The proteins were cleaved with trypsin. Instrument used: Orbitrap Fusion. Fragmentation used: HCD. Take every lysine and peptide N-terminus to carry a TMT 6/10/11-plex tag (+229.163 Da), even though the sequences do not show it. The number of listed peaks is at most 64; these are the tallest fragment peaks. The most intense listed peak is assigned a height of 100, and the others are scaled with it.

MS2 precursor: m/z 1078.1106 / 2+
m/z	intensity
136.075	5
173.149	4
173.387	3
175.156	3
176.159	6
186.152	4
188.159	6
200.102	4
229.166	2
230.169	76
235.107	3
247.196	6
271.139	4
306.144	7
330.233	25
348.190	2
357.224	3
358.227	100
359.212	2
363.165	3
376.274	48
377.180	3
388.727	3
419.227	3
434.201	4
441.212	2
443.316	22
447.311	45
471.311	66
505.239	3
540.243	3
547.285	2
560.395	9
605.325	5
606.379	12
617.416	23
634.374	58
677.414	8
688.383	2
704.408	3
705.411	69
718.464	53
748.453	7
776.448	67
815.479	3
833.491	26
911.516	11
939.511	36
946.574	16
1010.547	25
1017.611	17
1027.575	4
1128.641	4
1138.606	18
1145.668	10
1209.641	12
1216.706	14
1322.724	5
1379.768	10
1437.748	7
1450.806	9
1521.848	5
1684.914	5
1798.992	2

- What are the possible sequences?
  QIYAAYAQAIDTGIAK
Confidence in the match: very strong

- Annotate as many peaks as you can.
  376.274 y_1
447.311 y_2
560.395 y_3
617.416 y_4
718.464 y_5
833.491 y_6
946.574 y_7
1017.611 y_8
1145.668 y_9
1216.706 y_10
1379.768 y_11
1450.806 y_12
1521.848 y_13
1684.914 y_14
358.227 b_1
471.311 b_2
634.374 b_3
705.411 b_4
776.448 b_5
939.511 b_6
1010.547 b_7
1138.606 b_8
1209.641 b_9
1322.724 b_10
1437.748 b_11
815.479 y_6-H2O
1128.641 y_9-NH3
688.383 b_4-NH3
330.233 a_1
443.316 a_2
606.379 a_3
677.414 a_4
748.453 a_5
911.516 a_6
200.102 int. AQ
235.107 int. YA
271.139 int. AQA
306.144 int. YAA
348.190 int. IYA
363.165 int. YAQ
377.180 int. AAYA
419.227 int. IYAA
434.201 int. AYAQ
136.075 immonium Y
230.169 tag ion